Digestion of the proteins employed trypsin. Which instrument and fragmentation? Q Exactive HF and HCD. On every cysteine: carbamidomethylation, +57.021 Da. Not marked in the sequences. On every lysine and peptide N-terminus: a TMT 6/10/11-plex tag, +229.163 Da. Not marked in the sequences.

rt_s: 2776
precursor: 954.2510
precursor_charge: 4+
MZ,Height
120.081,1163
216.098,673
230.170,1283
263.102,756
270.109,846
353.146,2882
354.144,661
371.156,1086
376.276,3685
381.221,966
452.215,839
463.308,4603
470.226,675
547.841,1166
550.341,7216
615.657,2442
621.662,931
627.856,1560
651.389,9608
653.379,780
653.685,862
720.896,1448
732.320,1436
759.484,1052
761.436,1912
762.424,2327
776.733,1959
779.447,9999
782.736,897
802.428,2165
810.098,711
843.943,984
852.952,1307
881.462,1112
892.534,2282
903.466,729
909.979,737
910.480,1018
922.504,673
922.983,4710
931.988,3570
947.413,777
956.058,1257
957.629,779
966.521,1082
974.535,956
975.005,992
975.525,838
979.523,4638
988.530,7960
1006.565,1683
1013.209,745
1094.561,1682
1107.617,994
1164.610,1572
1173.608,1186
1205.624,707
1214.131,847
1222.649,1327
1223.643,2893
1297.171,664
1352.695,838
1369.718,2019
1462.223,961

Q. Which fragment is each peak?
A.
779.45	y5
651.39	y4
988.53	b13^2
550.34	y3
922.98	b12-18^2
979.52	b13-18^2
463.31	y2
376.28	y1
931.99	b12^2
762.42	y5-17
892.53	y6
802.43	b9^2
1369.72	y10
761.44	y5-18
1094.56	b15^2
627.86	b7^2
720.90	b8^2
1222.65	y9
852.95	b10^2
230.17	whole tag
1173.61	b17^2
547.84	b6^2
120.08	F immonium
881.46	b11^2
371.16	internal PDGT
759.48	b3
1107.62	y8
843.94	b10-18^2
381.22	y5-18^2
621.66	b12^3
782.74	b17^3
1214.13	b18-18^2
270.11	internal PDG
1352.70	y10-17
263.10	internal FD
1205.62	y9-17
470.23	internal PDGTV
216.10	internal TN

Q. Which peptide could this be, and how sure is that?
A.
1. KGDVVHCWYTGTLPDGTVFDTNIQTSSK | 99%